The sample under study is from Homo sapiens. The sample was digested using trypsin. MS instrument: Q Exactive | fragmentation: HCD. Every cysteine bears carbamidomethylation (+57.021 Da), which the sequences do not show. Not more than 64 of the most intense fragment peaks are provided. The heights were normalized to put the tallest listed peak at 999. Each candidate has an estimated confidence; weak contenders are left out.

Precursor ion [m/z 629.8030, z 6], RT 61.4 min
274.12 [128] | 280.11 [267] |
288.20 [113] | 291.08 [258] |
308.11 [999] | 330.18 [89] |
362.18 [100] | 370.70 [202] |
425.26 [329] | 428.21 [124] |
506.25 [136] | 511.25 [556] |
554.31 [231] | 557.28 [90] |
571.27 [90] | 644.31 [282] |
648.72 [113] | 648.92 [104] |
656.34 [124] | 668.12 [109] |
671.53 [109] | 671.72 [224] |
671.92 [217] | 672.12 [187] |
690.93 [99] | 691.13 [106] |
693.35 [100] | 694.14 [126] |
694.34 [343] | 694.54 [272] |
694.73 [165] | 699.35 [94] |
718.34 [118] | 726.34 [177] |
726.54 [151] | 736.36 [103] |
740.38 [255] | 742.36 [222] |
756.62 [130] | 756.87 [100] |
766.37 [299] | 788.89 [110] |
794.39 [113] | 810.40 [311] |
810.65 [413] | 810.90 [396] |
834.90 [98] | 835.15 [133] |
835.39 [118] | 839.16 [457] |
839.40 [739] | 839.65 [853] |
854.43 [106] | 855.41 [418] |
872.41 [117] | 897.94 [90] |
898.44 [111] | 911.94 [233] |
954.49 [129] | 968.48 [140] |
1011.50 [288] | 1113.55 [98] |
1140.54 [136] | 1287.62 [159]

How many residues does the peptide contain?
Number of residues: 32.

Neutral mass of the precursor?
Neutral mass = 6 × (m/z − 1.00728) = 3772.774 Da.

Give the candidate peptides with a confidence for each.
FCIDSENRIGNSGVEEIKGHPFFEGVDWEHIR
How sure: 99%

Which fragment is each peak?
ion	m/z
y2	288.20
y3	425.26
y4	554.31
y5	740.38
y5^2	370.70
y6	855.41
y6^2	428.21
y7	954.49
y8	1011.50
y8^2	506.25
y9	1140.54
y10	1287.62
y10^2	644.31
y12^2	766.37
y12^3	511.25
y13^2	834.90
y16^3	656.34
y17^3	699.35
y18^3	742.36
y20^3	794.39
b2	308.11
y5-17^2	362.18
a2	280.11
int CI	274.12

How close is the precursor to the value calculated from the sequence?
That is an error of +1.3 ppm, since the calculated m/z is 629.8022.